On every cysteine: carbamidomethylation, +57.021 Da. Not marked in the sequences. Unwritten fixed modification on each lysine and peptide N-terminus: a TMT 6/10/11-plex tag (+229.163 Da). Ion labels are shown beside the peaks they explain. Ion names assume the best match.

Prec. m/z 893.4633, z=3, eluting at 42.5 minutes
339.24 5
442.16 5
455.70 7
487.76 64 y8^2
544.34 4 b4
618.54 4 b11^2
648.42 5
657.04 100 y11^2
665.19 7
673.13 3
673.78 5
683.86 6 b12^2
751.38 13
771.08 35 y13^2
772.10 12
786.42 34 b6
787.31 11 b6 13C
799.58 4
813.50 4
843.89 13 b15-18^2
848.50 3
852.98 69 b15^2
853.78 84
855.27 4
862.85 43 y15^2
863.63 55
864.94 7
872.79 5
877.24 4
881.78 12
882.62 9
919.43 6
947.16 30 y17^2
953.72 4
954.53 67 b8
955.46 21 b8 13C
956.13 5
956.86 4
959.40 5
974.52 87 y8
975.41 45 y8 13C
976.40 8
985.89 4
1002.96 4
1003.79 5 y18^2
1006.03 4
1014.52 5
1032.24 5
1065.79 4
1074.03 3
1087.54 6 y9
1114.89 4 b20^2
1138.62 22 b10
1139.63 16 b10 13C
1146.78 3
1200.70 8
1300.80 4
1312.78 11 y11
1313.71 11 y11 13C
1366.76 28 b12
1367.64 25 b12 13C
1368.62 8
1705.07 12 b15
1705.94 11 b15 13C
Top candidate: AGSVELPAPSPMPQLPPDTLEM[Oxidation]R [90%]
Modified residues: oxidation on M22 | Formula: C114[13C]4H193N28[15N]O37S2 | Calculated mass: 2677.3658 Da | Backbone bonds with an ion: 10 of 22 | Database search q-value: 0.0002 | Protein match: Ribonuclease P protein subunit p25-like protein (RPP25L, Q8N5L8) | Organism: Homo sapiens | Observed mass: 2677.368 Da

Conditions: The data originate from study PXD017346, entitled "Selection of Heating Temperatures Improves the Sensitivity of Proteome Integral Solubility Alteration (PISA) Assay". Sample source (organism): Homo sapiens. The study evaluates how the choice of heating temperatures affects the sensitivity of the proteome integral solubility alteration (PISA) thermal shift assay. Human cell line lysate was treated with a ligand (here 10 mM NAD) or control, heated at selected temperatures (52 and 54 °C), and the soluble fractions were compared by TMT-based quantitative proteomics. Recorded for this sample: material: cell line lysate. Enzymatic digestion was performed using trypsin. The spectra come from Orbitrap Fusion, and fragmentation was by CID. Expect fragment mass errors of up to 0.5 m/z.